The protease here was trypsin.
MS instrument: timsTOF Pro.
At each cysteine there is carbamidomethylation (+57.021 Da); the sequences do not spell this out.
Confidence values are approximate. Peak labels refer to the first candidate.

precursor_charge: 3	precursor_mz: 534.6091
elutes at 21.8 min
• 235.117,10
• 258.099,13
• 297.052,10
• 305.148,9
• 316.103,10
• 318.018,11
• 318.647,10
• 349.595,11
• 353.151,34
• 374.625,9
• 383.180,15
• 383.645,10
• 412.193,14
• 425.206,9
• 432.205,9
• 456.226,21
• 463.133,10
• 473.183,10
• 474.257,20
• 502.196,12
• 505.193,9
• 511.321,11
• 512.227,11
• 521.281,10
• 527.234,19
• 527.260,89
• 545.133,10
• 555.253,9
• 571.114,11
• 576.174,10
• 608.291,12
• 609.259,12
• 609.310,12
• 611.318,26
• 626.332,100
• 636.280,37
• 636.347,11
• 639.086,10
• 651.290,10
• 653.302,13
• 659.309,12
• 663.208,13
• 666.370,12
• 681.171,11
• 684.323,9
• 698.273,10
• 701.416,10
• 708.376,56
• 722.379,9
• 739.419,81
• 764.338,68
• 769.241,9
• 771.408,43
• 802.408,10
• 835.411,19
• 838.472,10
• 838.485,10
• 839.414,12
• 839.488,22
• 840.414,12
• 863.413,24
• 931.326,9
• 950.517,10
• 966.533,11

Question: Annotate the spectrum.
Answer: 318.647 = b5^2; 353.151 = b3; 412.193 = int QPW; 432.205 = b7^2; 456.226 = y4; 527.260 = y5; 608.291 = a5; 609.310 = y6-NH3; 626.332 = y6; 636.280 = b5; 722.379 = y7-NH3; 739.419 = y7; 764.338 = b6; 835.411 = a7; 838.485 = y8; 863.413 = b7; 966.533 = y9

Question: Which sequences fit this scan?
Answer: HSQPWQVLVASHGR
Certainty: 0.99
Other possibilities: -